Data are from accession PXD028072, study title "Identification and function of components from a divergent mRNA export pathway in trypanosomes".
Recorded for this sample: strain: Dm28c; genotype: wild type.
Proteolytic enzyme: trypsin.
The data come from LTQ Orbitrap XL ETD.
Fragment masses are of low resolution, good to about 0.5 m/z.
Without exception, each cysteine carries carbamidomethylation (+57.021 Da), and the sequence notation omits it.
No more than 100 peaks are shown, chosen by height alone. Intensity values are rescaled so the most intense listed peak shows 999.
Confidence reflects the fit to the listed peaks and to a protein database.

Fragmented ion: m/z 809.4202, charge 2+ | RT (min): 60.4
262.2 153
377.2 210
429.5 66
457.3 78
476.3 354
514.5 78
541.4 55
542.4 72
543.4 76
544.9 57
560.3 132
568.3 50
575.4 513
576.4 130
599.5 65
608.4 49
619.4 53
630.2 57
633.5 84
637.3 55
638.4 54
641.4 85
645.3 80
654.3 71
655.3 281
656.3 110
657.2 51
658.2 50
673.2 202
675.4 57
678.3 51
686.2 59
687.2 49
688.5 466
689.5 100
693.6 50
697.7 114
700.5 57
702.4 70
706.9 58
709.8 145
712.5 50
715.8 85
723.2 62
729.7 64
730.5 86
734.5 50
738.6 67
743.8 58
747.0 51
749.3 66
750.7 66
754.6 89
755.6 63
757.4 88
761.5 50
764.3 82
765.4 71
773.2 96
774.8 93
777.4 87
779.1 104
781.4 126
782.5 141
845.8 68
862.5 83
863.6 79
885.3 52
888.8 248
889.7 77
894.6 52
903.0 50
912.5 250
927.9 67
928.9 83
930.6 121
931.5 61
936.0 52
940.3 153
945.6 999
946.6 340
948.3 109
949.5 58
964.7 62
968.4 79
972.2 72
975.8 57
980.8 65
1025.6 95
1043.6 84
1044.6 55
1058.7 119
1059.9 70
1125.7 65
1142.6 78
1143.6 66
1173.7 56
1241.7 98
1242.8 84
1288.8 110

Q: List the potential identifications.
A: ISEDDLGSLIVVDSR (secure)

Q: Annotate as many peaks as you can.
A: 262.2 (y2+) | 377.2 (y3+) | 476.3 (y4+) | 542.4 (b5-H2O+) | 560.3 (b5+) | 575.4 (y5+) | 576.4 (y5+ iso1) | 645.3 (a6+ or y12++) | 655.3 (b6-H2O+) | 656.3 (b6-H2O+ iso1) | 673.2 (b6+) | 688.5 (y6+) | 689.5 (y6+ iso1) | 702.4 (a7+) | 730.5 (b7+) | 912.5 (b9-H2O+) | 930.6 (b9+) | 931.5 (b9+ iso1) | 945.6 (y9+) | 946.6 (y9+ iso1) | 1025.6 (b10-H2O+) | 1043.6 (b10+) | 1044.6 (b10+ iso1) | 1058.7 (y10+) | 1059.9 (y10+ iso1) | 1142.6 (b11+) | 1143.6 (b11+ iso1) | 1173.7 (y11+) | 1241.7 (b12+) | 1242.8 (b12+ iso1) | 1288.8 (y12+)

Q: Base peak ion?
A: At m/z 945.6: y9+, corresponding to the last 9 residues (GSLIVVDSR), charge 1+.

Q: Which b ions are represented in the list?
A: b5, b6, b7, b9, b10, b11 and b12.

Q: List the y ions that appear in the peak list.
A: y2, y3, y4, y5, y6, y9, y10, y11 and y12.